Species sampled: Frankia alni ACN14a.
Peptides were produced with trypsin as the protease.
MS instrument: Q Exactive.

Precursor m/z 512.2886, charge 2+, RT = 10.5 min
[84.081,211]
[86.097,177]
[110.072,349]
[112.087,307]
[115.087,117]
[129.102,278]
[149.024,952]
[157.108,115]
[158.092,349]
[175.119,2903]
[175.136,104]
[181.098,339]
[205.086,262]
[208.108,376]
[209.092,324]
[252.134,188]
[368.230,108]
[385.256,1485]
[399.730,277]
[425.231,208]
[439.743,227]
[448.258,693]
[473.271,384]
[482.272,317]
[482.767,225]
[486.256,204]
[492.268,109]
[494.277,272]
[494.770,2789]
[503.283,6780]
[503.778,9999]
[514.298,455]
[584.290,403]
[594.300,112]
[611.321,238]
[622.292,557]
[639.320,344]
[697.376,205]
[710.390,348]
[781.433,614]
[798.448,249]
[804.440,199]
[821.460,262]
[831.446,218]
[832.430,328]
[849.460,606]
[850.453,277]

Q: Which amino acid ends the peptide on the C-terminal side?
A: Arginine, symbol R.

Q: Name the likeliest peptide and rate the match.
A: QPAGREPLR (firm)

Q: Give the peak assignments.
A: immonium L/I (86.097) | immonium R-17 (112.087) | y1-18 (157.108) | y1-17 (158.092) | y1 (175.119) | b2-18 (208.108) | b2-17 (209.092) | y3-17 (368.230) | y3 (385.256) | y7^2 (399.730) | b8^2 (425.231) | y8-17^2 (439.743) | y8^2 (448.258) | b5-18 (492.268) | p-18^2 (503.283) | p-17^2 (503.778) | y4 (514.298) | a6 (611.321) | b6-17 (622.292) | b6 (639.320) | y6-17 (710.390) | y7-17 (781.433) | y7 (798.448) | a8 (821.460) | b8-18 (831.446) | b8-17 (832.430) | b8 (849.460)

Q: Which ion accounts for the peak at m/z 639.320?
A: The peak at m/z 639.320 belongs to b6, i.e. the first 6 residues (QPAGRE), charge 1+.

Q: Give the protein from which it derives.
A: Glycosyl transferase (FRAAL6633, Q0RBD0), residues 771 to 779.

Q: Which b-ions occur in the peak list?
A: b6 and b8.